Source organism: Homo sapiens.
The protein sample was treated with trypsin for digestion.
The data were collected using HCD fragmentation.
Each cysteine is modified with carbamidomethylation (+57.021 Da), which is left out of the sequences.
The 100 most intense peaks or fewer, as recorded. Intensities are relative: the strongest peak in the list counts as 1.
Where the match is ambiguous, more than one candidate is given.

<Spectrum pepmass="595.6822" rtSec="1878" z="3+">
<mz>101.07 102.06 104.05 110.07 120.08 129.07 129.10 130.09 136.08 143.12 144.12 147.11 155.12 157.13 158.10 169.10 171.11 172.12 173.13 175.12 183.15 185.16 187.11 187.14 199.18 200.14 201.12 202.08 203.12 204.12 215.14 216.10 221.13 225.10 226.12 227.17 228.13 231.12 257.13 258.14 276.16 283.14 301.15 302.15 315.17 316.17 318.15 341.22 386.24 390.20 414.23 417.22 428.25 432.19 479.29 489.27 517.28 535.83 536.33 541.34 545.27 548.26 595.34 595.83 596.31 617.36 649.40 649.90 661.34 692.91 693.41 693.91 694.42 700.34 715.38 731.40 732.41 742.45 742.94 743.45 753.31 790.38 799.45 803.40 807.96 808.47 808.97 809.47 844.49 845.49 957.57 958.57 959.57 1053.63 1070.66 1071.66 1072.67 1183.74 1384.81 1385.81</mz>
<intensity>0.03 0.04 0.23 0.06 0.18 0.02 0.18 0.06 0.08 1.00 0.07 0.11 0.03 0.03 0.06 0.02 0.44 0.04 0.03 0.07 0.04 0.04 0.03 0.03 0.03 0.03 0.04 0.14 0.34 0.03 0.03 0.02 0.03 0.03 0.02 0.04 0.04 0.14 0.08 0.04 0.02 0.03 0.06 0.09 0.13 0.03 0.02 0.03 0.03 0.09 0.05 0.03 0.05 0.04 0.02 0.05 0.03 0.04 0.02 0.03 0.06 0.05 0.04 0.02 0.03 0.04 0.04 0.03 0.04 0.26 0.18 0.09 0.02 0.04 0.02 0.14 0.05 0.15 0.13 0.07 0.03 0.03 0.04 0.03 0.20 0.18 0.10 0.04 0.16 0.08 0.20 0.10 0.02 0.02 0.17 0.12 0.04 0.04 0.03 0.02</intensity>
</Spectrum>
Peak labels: a2 143.12, b2 171.11, internal VM-CO 203.12, y12 2+ 692.91, M immonium 104.05, y14 2+ 807.96, y8 957.57, y14 2+ iso1 808.47, y1-H2O 129.10, y12 2+ iso1 693.41, y9 1070.66, y7 844.49, y13 2+ 742.45, y6 731.40, internal VM 231.12, internal SN 202.08, y13 2+ iso1 742.94, internal SNI 315.17, y9 iso1 1071.66, y1 147.11, y14 2+ iso2 808.97, y8 iso1 958.57, b3 302.15, y3 390.20, y12 2+ iso2 693.91, y7 iso1 845.49, a2 iso1 144.12, y13 2+ iso2 743.45, y1-NH3 130.09, internal VSN 301.15, y4 489.27, y6 iso1 732.41, internal SNIL 428.25, y7-NH3 2+ 414.23, internal MVSN 432.19, y11 2+ 649.40, E immonium 102.06, internal IL 227.17, internal NI 228.13, y9 iso2 1072.67, y14 2+ iso3 809.47, y9 2+ 535.83, y5 617.36, b2 iso1 172.12, y10 1183.74, y2-H2O 258.14, y14-NH3 2+ 799.45, internal VS 187.11, internal NI-CO 200.14, y11 2+ iso1 649.90, internal NIL 341.22, y12 1384.81, internal IL-CO 199.18, internal VM-CO iso1 204.12, internal VSN-H2O 283.14, internal VMVS 417.22, internal SNI iso1 316.17, y12 2+ iso3 694.42, y9-NH3 1053.63, y2 276.16, internal MVS 318.15, y8 iso2 959.57, y12 iso1 1385.81, b7 715.38, y9 2+ iso1 536.33, y8 2+ 479.29, internal VS-H2O 169.10
Putative peptide: AVMVSNILLINKVNEK
Conf.: high
Elemental formula: C79H141N21O23S
Monoisotopic mass: 1784.0230 Da
Matched intensity: 83%
Protein: Guanine deaminase (GDA, Q9Y2T3)
Order not shown by the fragments: A1-V2